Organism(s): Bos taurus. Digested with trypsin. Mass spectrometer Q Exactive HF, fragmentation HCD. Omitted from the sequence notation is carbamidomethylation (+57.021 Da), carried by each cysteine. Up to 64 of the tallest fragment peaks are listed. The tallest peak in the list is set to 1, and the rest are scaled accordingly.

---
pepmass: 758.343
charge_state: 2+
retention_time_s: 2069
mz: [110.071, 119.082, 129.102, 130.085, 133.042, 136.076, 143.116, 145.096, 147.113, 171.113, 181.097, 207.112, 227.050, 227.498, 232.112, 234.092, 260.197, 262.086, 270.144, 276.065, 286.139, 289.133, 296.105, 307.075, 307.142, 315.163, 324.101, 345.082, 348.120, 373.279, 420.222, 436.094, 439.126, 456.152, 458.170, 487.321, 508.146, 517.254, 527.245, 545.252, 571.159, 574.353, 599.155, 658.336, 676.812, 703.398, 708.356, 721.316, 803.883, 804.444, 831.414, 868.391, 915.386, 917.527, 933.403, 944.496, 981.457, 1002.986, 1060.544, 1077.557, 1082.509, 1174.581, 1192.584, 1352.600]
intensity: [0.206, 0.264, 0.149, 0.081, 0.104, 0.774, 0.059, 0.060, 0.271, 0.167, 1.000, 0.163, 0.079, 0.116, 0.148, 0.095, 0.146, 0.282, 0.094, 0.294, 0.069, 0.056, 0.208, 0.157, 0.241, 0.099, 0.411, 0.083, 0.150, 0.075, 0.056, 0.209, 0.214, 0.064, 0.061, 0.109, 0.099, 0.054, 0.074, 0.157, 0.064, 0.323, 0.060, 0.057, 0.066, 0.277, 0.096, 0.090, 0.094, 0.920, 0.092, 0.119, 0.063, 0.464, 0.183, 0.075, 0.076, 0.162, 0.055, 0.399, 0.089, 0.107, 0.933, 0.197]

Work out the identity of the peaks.
147.113 y1 +K, 260.197 y2 +I, 373.279 y3 +L, 487.321 y4 +N, 574.353 y5 +S, 703.398 y6 +E, 804.444 y7 +T, 917.527 y8 +L, 1077.557 y9 +C, 1192.584 y10 +D, 676.812 y11^2+ +C, 324.101 b2 +YC, 439.126 b3 +D, 599.155 b4 +C, 129.102 y1-H2O, 130.085 y1-NH3, 1174.581 y10-H2O, 296.105 a2, 571.159 a4, 276.065 internal CD, 315.163 internal SNL, 436.094 internal CDC, 133.042 C(cam) immonium, 136.076 Y immonium

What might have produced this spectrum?
YCDCLTESNLIK
Certainty: 0.99

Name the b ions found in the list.
b2, b3 and b4.